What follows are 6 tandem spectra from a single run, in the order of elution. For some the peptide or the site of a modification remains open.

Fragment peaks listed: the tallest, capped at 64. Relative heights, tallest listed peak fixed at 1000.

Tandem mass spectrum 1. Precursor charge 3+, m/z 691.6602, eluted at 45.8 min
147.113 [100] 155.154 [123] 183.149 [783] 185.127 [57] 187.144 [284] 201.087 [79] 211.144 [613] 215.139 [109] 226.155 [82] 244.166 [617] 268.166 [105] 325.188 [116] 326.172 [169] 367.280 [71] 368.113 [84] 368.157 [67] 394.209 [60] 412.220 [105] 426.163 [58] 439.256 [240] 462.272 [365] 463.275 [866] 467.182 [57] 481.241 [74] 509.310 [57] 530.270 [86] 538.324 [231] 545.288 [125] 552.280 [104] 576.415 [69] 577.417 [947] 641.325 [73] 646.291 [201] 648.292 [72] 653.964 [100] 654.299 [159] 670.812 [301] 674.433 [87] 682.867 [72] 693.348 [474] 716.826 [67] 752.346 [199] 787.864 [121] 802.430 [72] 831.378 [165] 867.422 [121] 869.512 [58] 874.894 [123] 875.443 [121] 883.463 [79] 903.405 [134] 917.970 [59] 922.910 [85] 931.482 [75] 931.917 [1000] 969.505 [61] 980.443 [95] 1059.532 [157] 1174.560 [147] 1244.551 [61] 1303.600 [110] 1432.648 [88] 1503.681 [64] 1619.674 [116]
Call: (+26.02)-IAGGSSAAEEDGAEEKTAEPK
ID confidence: 55%
Peak annotations: 147.11 is y1 | 183.15 is a2 | 201.09 is int AE | 211.14 is b2 | 226.16 is y2-H2O | 244.17 is y2 | 268.17 is b3 | 325.19 is b4 | 394.21 is b5-H2O | 412.22 is b5 | 481.24 is b6-H2O | 530.27 is y10^2+ | 552.28 is b7-H2O | 641.33 is b8 | 716.83 is y13^2+ | 752.35 is y14^2+ | 787.86 is y15^2+ | 802.43 is y7 | 831.38 is y16^2+ | 874.89 is y17^2+ | 903.41 is y18^2+ | 922.91 is y19-H2O^2+ | 931.48 is y8 | 931.92 is y19^2+ | 1059.53 is y10 | 1174.56 is y11 | 1303.60 is y12 | 1432.65 is y13 | 1503.68 is y14

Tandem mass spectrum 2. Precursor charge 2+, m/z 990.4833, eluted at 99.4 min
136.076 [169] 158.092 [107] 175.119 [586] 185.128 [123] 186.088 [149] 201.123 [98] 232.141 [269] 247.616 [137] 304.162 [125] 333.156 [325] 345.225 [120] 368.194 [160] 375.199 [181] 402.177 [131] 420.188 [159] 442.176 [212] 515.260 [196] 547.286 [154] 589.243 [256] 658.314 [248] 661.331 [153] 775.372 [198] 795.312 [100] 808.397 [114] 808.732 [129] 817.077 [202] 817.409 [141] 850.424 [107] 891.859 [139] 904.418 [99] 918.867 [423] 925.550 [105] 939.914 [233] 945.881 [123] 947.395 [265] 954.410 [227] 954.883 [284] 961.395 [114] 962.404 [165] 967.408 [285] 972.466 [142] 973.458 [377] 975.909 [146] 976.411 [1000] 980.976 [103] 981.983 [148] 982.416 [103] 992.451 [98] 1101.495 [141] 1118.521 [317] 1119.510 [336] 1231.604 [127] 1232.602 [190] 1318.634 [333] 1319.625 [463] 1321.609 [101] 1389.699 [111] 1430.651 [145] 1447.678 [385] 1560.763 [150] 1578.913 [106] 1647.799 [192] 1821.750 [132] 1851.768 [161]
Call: NAFSLQSLQSQ(+0.98)NNSDLGR
ID confidence: 65%
Not ruled out: NAFSLQ(+0.98)SLQSQNNSDLGR (10%); NAFSLQSLQ(+0.98)SQNNSDLGR (5%)
Positional isomers that this scan does not fully resolve.
Peak annotations, taking the likeliest candidate: 158.09 is a2 | 175.12 is y1 | 186.09 is b2 | 232.14 is y2 | 333.16 is b3 | 345.23 is y3 | 402.18 is b4-H2O | 420.19 is b4 | 515.26 is b5-H2O | 547.29 is y5 | 661.33 is b6 | 775.37 is y7 | 904.42 is y8 | 1101.50 is y10-H2O | 1119.51 is y10 | 1319.63 is b12 | 1430.65 is y13-NH3 | 1447.68 is y13 | 1560.76 is y14 | 1647.80 is y15

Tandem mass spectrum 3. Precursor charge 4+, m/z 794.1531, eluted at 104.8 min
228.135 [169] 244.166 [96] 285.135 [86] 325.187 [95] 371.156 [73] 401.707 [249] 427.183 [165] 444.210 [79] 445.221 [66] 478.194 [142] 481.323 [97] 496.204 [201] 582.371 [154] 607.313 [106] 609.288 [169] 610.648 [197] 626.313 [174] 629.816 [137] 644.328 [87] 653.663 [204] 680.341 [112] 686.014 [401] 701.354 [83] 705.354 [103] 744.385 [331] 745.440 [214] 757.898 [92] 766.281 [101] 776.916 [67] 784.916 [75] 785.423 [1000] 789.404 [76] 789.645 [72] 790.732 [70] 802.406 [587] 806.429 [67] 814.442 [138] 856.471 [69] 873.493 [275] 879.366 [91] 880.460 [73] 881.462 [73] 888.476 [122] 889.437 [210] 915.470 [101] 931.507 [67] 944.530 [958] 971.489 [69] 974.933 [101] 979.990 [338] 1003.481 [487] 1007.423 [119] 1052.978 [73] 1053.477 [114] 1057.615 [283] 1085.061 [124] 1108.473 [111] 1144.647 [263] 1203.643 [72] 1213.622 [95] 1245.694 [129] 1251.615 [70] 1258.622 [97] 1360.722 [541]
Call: HSNLSQTHVIFHLISDEPINSPSEINSR via the M+2 peak
ID confidence: 90%
Elemental formula: C137H215N41O46
Matched intensity: 33%
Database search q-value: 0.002
Peak annotations: 325.19 is int PIN | 401.71 is y7^2+ | 444.21 is b8-H2O^2+ | 445.22 is y8^2+ | 607.31 is y11^2+ | 610.65 is b16^3+ | 653.66 is b17^3+ | 686.01 is b18^3+ | 701.35 is b12^2+ | 705.35 is y6 | 757.90 is b13^2+ | 790.73 is b21^3+ | 802.41 is y7 | 814.44 is b14^2+ | 889.44 is y8 | 915.47 is b16^2+ | 979.99 is b17^2+ | 1003.48 is y9 | 1085.06 is b19^2+ | 1213.62 is y11

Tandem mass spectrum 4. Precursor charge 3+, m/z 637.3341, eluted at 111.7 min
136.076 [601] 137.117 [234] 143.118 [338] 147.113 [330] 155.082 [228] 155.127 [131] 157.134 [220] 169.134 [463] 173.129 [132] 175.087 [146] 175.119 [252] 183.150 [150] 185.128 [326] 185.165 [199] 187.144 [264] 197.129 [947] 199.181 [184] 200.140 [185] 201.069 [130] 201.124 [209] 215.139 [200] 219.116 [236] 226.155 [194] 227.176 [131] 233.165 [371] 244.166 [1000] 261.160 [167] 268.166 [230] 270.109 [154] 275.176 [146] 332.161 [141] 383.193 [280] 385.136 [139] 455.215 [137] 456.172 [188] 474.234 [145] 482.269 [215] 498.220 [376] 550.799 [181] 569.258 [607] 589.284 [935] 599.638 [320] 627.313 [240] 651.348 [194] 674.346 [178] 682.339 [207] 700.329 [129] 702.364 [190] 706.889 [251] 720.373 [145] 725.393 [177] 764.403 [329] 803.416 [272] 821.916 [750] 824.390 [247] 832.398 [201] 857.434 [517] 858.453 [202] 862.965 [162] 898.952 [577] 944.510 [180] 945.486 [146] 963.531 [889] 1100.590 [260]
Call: (+26.02)-LGADDALQHPYFAQLPK
ID confidence: 80%
Peak annotations: 136.08 is imm(Y) | 147.11 is y1 | 157.13 is int AL-CO | 169.13 is a2 | 185.13 is int AL | 197.13 is b2 | 226.16 is y2-H2O | 244.17 is y2 | 268.17 is b3 | 383.19 is b4 | 474.23 is b9^2+ | 482.27 is y8^2+ | 498.22 is b5 | 550.80 is y9^2+ | 569.26 is b6 | 682.34 is b7 | 706.89 is y12^2+ | 720.37 is int PYFAQL | 764.40 is y13^2+ | 821.92 is y14^2+ | 857.43 is y15^2+ | 963.53 is y8 | 1100.59 is y9

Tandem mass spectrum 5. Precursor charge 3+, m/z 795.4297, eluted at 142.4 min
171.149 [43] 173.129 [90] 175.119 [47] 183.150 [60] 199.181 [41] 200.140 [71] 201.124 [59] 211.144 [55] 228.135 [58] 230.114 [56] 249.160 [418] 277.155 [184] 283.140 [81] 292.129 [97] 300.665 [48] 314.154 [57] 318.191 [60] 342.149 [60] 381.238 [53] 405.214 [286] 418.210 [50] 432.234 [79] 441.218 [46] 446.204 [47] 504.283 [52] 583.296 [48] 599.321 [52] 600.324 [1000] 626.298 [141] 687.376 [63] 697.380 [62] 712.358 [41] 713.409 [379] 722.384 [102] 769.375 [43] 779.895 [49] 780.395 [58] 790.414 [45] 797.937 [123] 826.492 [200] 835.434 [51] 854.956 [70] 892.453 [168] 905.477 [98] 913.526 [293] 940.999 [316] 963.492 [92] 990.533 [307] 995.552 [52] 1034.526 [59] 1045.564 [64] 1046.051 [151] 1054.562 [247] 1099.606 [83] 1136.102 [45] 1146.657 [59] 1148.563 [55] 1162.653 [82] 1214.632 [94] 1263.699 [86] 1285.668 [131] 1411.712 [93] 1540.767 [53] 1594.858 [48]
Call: LYQVATNPFK(+8.01)DWSILPANYK(+8.01)
ID confidence: 99%
Elemental formula: C101[13C]12H166N22[15N]4O30
Mass error: +5.3 ppm
Matched intensity: 78%
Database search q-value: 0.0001
Peak annotations: 173.13 is int SI-CO | 183.15 is int LP-CO | 200.14 is int QV-CO | 201.12 is int SI | 211.14 is int LP | 228.14 is int QV | 249.16 is a2 | 277.16 is b2 | 283.14 is int PAN | 292.13 is int YQ | 300.67 is y5^2+ | 318.19 is y2 | 381.24 is int PFK(+8.01) | 405.21 is b3 | 432.23 is y3 | 446.20 is int PANY | 504.28 is b4 | 583.30 is y5-NH3 | 600.32 is y5 | 713.41 is y6 | 769.38 is int PFK(+8.01)DWS | 779.90 is b13^2+ | 780.40 is b13^2+ isotope | 790.41 is b7 | 797.94 is y13^2+ | 826.49 is y7 | 854.96 is y14^2+ | 905.48 is y15^2+ | 913.53 is y8 | 941.00 is y16^2+ | 990.53 is y17^2+ | 1034.53 is b9 | 1045.56 is y18-H2O^2+ | 1046.05 is y18-NH3^2+ | 1054.56 is y18^2+ | 1099.61 is y9 | 1136.10 is y19^2+ | 1214.63 is y10 | 1285.67 is b11 | 1540.77 is b13-H2O | 1594.86 is y13

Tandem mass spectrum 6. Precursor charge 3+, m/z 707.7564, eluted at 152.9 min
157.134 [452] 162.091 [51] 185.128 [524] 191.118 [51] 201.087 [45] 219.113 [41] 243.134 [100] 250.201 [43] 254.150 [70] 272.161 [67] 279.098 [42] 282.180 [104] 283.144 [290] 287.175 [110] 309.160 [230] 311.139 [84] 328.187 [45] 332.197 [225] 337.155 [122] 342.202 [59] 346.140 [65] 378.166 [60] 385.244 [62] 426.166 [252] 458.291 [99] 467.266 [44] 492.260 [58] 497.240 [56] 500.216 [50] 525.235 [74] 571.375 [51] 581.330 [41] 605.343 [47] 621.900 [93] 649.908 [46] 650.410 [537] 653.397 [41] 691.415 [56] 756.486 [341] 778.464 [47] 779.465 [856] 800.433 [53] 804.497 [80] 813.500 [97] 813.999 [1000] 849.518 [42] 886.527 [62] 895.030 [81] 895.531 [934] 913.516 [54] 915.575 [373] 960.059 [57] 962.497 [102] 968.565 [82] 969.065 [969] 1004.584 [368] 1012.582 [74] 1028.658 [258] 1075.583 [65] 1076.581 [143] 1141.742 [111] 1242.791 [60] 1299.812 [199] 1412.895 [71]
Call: LAFYDVLGTLIK(+8.01)PSTLVPR(+10.01)
ID confidence: 99%
Elemental formula: C88[13C]12H163N17[15N]6O26
Mass error: +5.2 ppm
Matched intensity: 82%
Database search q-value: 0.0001
Peak annotations: 157.13 is a2 | 185.13 is b2 | 191.12 is int AF-CO | 219.11 is int AF | 250.20 is int IK(+8.01) | 254.15 is int LGT-H2O | 272.16 is int LGT | 279.10 is int YD | 282.18 is y2 | 283.14 is int FY-CO | 311.14 is int FY | 328.19 is int DVL | 332.20 is b3 | 378.17 is int YDV | 385.24 is int LGTL | 426.17 is int FYD | 458.29 is y8^2+ | 525.24 is int FYDV | 571.38 is y10^2+ | 621.90 is y11^2+ | 650.41 is y12^2+ | 756.49 is y14^2+ | 779.47 is y7 | 814.00 is y15^2+ | 886.53 is y16-H2O^2+ | 895.53 is y16^2+ | 915.58 is y8 | 960.06 is b18-H2O^2+ | 962.50 is b9-H2O | 969.07 is b18^2+ | 1004.58 is y18^2+ | 1028.66 is y9 | 1075.58 is b10-H2O | 1141.74 is y10 | 1242.79 is y11 | 1299.81 is y12 | 1412.90 is y13

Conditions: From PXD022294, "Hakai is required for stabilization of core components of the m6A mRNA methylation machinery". Organism: Drosophila melanogaster. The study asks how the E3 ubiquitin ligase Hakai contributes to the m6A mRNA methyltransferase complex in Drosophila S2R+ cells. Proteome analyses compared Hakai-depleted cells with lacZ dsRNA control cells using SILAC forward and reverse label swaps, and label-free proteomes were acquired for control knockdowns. Recorded for this sample: strain: S2R+; material: cells; silac mix: Hakai knockdown (heavy) vs lacZ control knockdown (light), forward. Protease for the digest: trypsin. Fragmentation was carried out by HCD, with Q Exactive Plus as the instrument.